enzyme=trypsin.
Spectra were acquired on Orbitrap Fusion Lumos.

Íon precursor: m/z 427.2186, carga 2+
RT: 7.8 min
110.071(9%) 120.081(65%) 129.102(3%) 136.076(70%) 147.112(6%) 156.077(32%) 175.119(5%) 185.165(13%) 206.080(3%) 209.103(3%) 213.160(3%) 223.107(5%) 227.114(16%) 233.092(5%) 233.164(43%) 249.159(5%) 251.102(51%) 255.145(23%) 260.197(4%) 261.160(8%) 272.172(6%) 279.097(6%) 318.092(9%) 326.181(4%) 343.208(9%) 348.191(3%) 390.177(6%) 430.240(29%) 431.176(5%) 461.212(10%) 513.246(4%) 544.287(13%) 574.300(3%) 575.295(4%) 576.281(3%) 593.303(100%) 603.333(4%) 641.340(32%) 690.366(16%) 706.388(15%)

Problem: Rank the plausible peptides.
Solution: YSDDLLK
Confidence in the match: 95%

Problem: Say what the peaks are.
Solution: 129.102 y1-H2O, 136.076 Imm-Y, 147.112 y1, 223.107 a2, 233.092 b2-H2O, 251.102 b2, 260.197 y2, 318.092 int. SDD, 431.176 int. SDDL, 603.333 y5, 690.366 y6

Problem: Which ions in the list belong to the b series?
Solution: b2.

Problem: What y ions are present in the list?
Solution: y1, y2, y5 and y6.

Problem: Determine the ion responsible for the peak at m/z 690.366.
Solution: m/z 690.366 = y6; the last 6 residues (SDDLLK), charge 1+.